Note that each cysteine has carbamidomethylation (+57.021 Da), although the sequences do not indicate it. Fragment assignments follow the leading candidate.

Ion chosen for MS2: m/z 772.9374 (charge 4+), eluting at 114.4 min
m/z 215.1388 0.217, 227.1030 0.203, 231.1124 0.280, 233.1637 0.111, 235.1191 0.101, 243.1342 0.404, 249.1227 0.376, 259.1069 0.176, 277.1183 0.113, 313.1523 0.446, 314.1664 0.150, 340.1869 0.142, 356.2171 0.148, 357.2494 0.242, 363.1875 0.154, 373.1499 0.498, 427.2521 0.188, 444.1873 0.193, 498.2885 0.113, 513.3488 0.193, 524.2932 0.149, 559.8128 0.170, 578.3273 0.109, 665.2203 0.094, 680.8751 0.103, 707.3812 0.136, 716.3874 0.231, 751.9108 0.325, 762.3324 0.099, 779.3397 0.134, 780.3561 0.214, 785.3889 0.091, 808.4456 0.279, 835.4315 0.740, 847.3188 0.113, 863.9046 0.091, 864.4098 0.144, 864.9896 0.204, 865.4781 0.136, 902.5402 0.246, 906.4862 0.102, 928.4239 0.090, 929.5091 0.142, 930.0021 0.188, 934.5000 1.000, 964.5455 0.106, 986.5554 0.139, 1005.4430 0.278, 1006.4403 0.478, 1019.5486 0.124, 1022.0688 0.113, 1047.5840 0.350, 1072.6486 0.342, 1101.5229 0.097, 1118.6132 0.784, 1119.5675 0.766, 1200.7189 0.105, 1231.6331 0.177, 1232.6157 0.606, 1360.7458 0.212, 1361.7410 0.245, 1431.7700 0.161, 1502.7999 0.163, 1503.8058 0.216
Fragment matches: b_8 = 934.5000, b_10 = 1118.6132, b_7 = 835.4315, internal IE = 243.1342, internal EF-CO = 249.1227, b_9 = 1047.5840, y_9 = 1072.6486, y_13++ = 751.9108, y_14++ = 808.4456, y_7 = 902.5402, b_12 iso1 = 1361.7410, y_3 = 357.2494, y_12++ = 716.3874, internal IE-CO = 215.1388, y_13 iso1 = 1503.8058, b_12 = 1360.7458, b_16++ = 864.9896, y_4 = 513.3488, internal LAIE = 427.2521, internal EF-H2O = 259.1069, b_10++ = 559.8128, y_13 = 1502.7999, y_12 = 1431.7700, b_9++ = 524.2932, internal IEL = 356.2171, y_16++ = 929.5091, b_6 = 707.3812, internal EF = 277.1183, b_5 = 578.3273, y_10 = 1200.7189, b_12++ = 680.8751
Shortlist:
1) VIEHVEQVLAIELLAACQGIEFLRPLK: 0.99
Modified residues: only the fixed ones; Chemical formula: C141H234N36O39S; Error: +1.6 ppm; Bonds covered: 17 of 26; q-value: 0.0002; Taxon: Homo sapiens

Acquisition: The sample comes from Homo sapiens. Sample conditions: material: wound fluid; clinical group: fingertip amputation wound; treatment: silicone finger cap. enzyme=trypsin. The experiment used Q Exactive HF as its mass spectrometer.